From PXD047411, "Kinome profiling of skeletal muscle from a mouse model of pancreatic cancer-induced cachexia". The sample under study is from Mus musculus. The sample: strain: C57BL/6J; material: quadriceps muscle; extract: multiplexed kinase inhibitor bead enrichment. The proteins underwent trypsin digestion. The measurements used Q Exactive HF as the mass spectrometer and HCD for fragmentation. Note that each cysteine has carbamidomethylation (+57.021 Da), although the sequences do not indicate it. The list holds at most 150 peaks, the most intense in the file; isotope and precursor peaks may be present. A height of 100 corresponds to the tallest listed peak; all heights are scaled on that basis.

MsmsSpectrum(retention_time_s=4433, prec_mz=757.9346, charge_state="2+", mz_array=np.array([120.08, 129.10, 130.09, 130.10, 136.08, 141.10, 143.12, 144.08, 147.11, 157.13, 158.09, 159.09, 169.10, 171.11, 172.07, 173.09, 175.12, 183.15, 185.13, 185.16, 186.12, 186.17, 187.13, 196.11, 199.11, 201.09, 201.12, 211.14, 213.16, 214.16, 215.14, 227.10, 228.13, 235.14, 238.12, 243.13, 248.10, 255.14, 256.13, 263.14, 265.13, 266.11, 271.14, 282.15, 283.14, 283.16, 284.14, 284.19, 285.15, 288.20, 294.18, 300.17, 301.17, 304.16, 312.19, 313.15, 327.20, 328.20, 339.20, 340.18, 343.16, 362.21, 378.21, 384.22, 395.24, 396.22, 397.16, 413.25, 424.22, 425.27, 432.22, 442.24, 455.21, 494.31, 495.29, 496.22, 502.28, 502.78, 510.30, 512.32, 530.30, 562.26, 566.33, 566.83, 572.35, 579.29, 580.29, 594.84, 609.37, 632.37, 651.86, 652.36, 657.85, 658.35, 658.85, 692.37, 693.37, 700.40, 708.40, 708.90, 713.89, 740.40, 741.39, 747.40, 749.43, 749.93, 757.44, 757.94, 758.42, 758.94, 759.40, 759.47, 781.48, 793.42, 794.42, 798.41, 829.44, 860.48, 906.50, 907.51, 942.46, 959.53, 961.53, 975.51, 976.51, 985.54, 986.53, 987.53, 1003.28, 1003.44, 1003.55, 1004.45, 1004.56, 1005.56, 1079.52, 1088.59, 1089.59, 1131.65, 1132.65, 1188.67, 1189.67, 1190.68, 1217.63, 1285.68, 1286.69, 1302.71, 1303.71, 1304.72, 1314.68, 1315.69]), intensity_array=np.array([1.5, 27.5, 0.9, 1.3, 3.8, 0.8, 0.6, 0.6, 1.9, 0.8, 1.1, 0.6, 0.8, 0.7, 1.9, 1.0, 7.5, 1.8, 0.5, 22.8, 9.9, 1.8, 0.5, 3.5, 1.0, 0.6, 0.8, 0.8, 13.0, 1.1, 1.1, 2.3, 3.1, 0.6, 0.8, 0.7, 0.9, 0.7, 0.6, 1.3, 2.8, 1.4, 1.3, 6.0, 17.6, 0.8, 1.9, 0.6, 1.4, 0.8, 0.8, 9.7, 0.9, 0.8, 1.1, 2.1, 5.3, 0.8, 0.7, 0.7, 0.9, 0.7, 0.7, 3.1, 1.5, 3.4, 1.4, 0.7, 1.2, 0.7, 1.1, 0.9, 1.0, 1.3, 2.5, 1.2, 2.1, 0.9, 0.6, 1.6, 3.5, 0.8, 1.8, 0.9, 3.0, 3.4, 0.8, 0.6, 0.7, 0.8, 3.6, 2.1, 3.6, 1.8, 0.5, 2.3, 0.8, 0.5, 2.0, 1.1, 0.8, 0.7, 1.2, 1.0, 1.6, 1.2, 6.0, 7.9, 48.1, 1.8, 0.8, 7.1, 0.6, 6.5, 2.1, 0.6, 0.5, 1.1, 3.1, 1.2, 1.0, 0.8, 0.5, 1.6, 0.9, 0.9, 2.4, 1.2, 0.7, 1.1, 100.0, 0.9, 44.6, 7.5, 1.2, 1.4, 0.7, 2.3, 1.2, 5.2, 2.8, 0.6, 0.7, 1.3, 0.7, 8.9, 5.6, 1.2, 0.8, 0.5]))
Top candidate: VINGKPITIFQER (prob. 99%)
Error: -4.6 ppm
Backbone bonds with an ion: 12 of 12
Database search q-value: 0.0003
Precursor neutral mass: 1513.855 Da
Cleavage: one end was not made by the enzyme
Identified fragments: 120.08 -> imm(F), 144.08 -> int. NG-CO, 158.09 -> y1-NH3+, 172.07 -> int. NG, 175.12 -> y1+, 183.15 -> int. PI-CO, 185.16 -> a2+, 186.12 -> int. GK, 186.17 -> a2+ iso1, 187.13 -> int. GK iso1, 211.14 -> int. PI, 213.16 -> b2+, 214.16 -> b2+ iso1, 215.14 -> int. IT, 228.13 -> int. IN, 285.15 -> int. ING, 294.18 -> int. PIT-H2O, 300.17 -> int. NGK, 301.17 -> int. NGK iso1, 304.16 -> y2+, 312.19 -> int. PIT, 327.20 -> b3+, 328.20 -> b3+ iso1, 362.21 -> int. TIF, 384.22 -> b4+, 413.25 -> int. INGK, 425.27 -> int. PITI, 432.22 -> y3+, 494.31 -> b5-H2O+, 495.29 -> b5-NH3+, 502.28 -> y8++, 502.78 -> y8++ iso1, 512.32 -> b5+, 562.26 -> y4-NH3+, 566.33 -> y9++, 566.83 -> y9++ iso1, 579.29 -> y4+, 580.29 -> y4+ iso1, 594.84 -> y10++, 609.37 -> b6+, 651.86 -> y11++, 652.36 -> y11++ iso1, 692.37 -> y5+, 693.37 -> y5+ iso1, 700.40 -> int. PITIFQ, 708.40 -> y12++, 708.90 -> y12++ iso1, 757.94 -> parent++, 793.42 -> y6+, 794.42 -> y6+ iso1, 906.50 -> y7+, 907.51 -> y7+ iso1, 985.54 -> y8-H2O+, 986.53 -> y8-NH3+, 987.53 -> y8-NH3+ iso1, 1003.55 -> y8+, 1004.56 -> y8+ iso1, 1005.56 -> y8+ iso2, 1131.65 -> y9+, 1132.65 -> y9+ iso1, 1188.67 -> y10+, 1189.67 -> y10+ iso1, 1190.68 -> y10+ iso2, 1285.68 -> y11-NH3+, 1286.69 -> y11-NH3+ iso1, 1302.71 -> y11+, 1303.71 -> y11+ iso1, 1304.72 -> y11+ iso2